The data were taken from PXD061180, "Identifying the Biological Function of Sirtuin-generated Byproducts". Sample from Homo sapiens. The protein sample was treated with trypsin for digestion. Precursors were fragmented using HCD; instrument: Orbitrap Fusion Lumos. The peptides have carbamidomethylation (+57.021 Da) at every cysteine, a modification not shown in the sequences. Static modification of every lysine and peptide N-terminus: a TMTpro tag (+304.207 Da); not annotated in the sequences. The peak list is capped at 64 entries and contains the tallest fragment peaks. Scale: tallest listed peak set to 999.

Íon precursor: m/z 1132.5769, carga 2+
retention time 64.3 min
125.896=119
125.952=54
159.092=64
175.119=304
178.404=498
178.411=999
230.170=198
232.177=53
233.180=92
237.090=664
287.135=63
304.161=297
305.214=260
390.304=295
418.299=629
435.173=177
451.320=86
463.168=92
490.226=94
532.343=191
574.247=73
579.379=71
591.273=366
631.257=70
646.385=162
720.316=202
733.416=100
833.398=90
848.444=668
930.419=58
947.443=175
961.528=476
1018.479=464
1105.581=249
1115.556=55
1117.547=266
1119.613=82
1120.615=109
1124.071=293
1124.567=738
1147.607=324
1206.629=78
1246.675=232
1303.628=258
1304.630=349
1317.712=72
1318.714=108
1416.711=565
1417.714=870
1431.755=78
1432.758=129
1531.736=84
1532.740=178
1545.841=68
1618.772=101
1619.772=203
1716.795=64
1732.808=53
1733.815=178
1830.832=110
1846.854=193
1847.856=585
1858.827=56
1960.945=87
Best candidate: INNSDLWVANIETGEER (99%)
Mods: only the fixed ones
Precursor error: -0.6 ppm
Intensity explained: 66%
Bond coverage: 15 of 16
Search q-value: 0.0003
Protein match: Dipeptidyl peptidase 9 (DPP9, Q86TI2)
Location: 204-220
Protein's organism: Homo sapiens
Neutral mass: 2263.139 Da
Order not fixed by the main ion series: G14-E15
Matched peaks: 175.119 = y1, 304.161 = y2, 490.226 = y4, 591.273 = y5, 720.316 = y6, 833.398 = y7, 947.443 = y8, 1018.479 = y9, 1117.547 = y10, 1303.628 = y11, 1416.711 = y12, 1531.736 = y13, 1618.772 = y14, 1732.808 = y15, 1846.854 = y16, 418.299 = b1, 532.343 = b2, 646.385 = b3, 733.416 = b4, 848.444 = b5, 961.528 = b6, 1147.607 = b7, 1246.675 = b8, 1317.712 = b9, 1431.755 = b10, 287.135 = y2-NH3, 574.247 = y5-NH3, 930.419 = y8-NH3, 390.304 = a1, 1119.613 = a7, 1124.071 = precursor-NH3++, 159.092 = Imm-W, 305.214 = cleaved tag, 1120.615 = a7 iso1, 1124.567 = precursor-NH3++ iso1, 1304.630 = y11 iso1, 1318.714 = b9 iso1, 1417.714 = y12 iso1, 1432.758 = b10 iso1